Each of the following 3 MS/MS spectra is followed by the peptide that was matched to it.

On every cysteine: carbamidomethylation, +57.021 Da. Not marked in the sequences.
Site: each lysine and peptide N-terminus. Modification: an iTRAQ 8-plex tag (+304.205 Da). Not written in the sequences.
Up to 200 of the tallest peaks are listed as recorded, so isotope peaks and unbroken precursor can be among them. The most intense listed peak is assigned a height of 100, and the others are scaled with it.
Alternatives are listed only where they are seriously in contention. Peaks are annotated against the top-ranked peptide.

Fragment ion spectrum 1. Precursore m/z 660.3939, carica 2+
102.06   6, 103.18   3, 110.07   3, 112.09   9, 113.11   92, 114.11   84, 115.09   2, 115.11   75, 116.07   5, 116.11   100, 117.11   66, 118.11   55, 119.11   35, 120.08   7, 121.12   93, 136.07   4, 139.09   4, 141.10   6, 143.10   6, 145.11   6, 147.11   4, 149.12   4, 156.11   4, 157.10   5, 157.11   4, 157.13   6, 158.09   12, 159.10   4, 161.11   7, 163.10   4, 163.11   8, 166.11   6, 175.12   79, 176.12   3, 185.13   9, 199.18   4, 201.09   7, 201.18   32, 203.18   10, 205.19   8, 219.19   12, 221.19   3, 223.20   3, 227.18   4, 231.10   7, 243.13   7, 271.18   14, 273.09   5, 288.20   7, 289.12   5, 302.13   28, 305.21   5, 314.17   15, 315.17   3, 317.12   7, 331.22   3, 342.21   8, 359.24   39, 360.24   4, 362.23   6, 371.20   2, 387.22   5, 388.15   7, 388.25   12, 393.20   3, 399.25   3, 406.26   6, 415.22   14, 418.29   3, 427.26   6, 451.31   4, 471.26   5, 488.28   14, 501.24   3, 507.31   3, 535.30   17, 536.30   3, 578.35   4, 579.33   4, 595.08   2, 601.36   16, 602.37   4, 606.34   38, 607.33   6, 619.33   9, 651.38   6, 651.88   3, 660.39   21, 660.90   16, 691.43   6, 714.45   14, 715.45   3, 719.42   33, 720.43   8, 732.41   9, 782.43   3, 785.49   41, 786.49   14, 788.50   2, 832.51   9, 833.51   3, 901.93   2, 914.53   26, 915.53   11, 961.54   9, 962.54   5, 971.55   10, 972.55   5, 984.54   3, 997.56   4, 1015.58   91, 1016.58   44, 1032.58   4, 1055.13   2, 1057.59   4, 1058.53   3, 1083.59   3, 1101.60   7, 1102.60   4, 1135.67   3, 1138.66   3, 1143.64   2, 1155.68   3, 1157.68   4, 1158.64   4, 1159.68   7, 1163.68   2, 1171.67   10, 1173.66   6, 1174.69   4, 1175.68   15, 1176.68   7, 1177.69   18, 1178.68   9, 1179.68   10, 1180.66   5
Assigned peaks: 102.06 -> imm. E, 112.09 -> imm. R-NH3, 113.11 -> reporter ion, 114.11 -> reporter ion, 115.11 -> reporter ion, 116.11 -> reporter ion, 117.11 -> reporter ion, 118.11 -> reporter ion, 119.11 -> reporter ion, 121.12 -> reporter ion, 157.11 -> y1-H2O+, 157.13 -> AL-CO internal, 158.09 -> y1-NH3+, 175.12 -> y1+, 176.12 -> y1+ 13C, 185.13 -> AL internal, 199.18 -> LI-CO internal, 201.09 -> EA internal, 227.18 -> LI internal, 243.13 -> IE internal, 271.18 -> y2-NH3+, 288.20 -> y2+, 314.17 -> EAL internal, 315.17 -> EAL internal 13C, 342.21 -> y3-NH3+, 359.24 -> y3+, 360.24 -> y3+ 13C, 406.26 -> b1+, 427.26 -> EALI internal, 471.26 -> y4-NH3+, 488.28 -> y4+, 507.31 -> a2+, 535.30 -> b2+, 536.30 -> b2+ 13C, 578.35 -> a3+, 601.36 -> y5+, 602.37 -> y5+ 13C, 606.34 -> b3+, 651.38 -> prec-H2O++, 651.88 -> prec-NH3++, 660.39 -> prec++, 660.90 -> prec++ 13C, 691.43 -> a4+, 714.45 -> y6+, 715.45 -> y6+ 13C, 719.42 -> b4+, 720.43 -> b4+ 13C, 785.49 -> y7+, 786.49 -> y7+ 13C, 832.51 -> b5+, 833.51 -> b5+ 13C, 914.53 -> y8+, 915.53 -> y8+ 13C, 961.54 -> b6+, 962.54 -> b6+ 13C, 1032.58 -> b7+
Candidate: TEALIEALR (prob. 99%)

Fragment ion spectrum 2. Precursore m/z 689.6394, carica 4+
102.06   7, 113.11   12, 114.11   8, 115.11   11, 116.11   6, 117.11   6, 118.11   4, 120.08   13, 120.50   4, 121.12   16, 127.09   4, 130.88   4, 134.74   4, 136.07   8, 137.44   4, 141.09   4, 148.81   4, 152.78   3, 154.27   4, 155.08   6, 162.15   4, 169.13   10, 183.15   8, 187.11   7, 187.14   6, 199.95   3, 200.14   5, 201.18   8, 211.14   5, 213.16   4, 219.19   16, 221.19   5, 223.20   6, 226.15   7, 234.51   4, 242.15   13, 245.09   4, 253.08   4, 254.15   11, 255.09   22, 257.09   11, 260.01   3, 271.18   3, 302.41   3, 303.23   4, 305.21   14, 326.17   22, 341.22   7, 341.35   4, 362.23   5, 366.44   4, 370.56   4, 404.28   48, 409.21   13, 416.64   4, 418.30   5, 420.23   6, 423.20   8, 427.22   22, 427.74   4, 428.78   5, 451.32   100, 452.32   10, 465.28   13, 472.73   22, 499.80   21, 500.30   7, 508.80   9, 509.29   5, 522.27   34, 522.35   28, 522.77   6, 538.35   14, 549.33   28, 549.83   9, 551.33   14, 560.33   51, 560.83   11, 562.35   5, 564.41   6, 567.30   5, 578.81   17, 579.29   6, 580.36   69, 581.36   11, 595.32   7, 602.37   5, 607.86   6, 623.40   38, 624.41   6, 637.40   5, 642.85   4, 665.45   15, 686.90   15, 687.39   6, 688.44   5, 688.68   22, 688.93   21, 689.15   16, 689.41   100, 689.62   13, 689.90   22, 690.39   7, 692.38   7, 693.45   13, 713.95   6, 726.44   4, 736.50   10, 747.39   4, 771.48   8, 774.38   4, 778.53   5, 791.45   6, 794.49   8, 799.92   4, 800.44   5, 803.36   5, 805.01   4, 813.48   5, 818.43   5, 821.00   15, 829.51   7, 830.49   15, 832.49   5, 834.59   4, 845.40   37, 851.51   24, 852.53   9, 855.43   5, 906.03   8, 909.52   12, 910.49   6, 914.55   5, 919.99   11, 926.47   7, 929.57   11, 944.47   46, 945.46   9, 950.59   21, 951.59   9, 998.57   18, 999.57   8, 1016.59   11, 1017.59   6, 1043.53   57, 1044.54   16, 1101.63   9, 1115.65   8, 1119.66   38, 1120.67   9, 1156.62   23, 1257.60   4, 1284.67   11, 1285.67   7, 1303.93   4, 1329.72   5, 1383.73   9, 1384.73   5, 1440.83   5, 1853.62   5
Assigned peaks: 102.06 -> imm. E, 113.11 -> reporter ion, 114.11 -> reporter ion, 115.11 -> reporter ion, 116.11 -> reporter ion, 117.11 -> reporter ion, 118.11 -> reporter ion, 121.12 -> reporter ion, 136.07 -> imm. Y, 254.15 -> VGP internal, 305.21 -> tag ion, 326.17 -> PLD internal, 341.22 -> VLQ internal, 420.23 -> b1+, 427.22 -> PLDT internal, 451.32 -> y1+, 452.32 -> y1+ 13C, 551.33 -> y7-H2O++, 560.33 -> y7++, 560.83 -> y7++ 13C, 562.35 -> y2-H2O+, 567.30 -> b2+, 580.36 -> y2+, 581.36 -> y2+ 13C, 686.90 -> y10++, 687.39 -> y10++ 13C, 693.45 -> y3+, 791.45 -> y12-H2O++, 794.49 -> y4+, 845.40 -> b4+, 909.52 -> y5+, 926.47 -> b5-H2O+, 944.47 -> b5+, 945.46 -> b5+ 13C, 1043.53 -> b6+, 1044.54 -> b6+ 13C, 1101.63 -> y7-H2O+, 1119.66 -> y7+, 1156.62 -> b7+, 1284.67 -> b8+, 1285.67 -> b8+ 13C, 1383.73 -> b9+, 1384.73 -> b9+ 13C
Candidate: DFYDVVLQVGPVPLDTLEK (prob. 99%)

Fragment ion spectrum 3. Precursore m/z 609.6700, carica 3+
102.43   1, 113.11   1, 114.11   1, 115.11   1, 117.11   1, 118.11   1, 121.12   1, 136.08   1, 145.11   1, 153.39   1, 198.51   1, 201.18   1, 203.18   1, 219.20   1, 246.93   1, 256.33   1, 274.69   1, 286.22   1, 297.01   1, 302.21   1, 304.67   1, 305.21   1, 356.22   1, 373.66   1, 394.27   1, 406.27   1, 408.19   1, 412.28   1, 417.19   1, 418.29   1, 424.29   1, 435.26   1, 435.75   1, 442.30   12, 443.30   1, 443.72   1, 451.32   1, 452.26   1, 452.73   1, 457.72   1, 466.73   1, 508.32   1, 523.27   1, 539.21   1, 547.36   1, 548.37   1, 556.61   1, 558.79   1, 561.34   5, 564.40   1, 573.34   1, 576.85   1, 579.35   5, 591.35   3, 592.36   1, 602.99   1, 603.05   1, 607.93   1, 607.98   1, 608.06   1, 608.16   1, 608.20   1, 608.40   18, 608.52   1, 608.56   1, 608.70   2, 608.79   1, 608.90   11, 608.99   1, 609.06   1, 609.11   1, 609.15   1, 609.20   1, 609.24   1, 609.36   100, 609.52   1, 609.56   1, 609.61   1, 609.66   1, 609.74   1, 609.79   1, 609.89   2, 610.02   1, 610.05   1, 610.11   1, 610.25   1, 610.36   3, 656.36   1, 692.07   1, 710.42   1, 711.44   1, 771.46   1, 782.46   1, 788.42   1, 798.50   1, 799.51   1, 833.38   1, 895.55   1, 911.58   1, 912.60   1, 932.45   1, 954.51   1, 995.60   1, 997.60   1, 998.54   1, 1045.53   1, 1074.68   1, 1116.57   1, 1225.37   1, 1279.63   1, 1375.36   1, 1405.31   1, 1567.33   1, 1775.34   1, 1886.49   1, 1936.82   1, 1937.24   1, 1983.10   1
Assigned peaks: 113.11 -> reporter ion, 114.11 -> reporter ion, 115.11 -> reporter ion, 117.11 -> reporter ion, 118.11 -> reporter ion, 121.12 -> reporter ion, 136.08 -> imm. Y, 274.69 -> y2++, 305.21 -> tag ion, 356.22 -> y3++, 424.29 -> a1+, 451.32 -> y1+, 548.37 -> y2+, 711.44 -> y3+, 782.46 -> y4+, 833.38 -> b4+, 895.55 -> y5+, 932.45 -> b5+, 1045.53 -> b6+, 1116.57 -> b7+, 1279.63 -> b8+
Candidate: FM(ox)M(ox)SVIAYPK (prob. 90%)

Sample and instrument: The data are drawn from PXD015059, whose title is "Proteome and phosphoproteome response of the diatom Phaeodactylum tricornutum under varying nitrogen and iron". Sampled organism(s): Phaeodactylum tricornutum. Conditions of this sample: material: cells. Cleaved with trypsin. Acquisition instrument: LTQ Orbitrap Velos.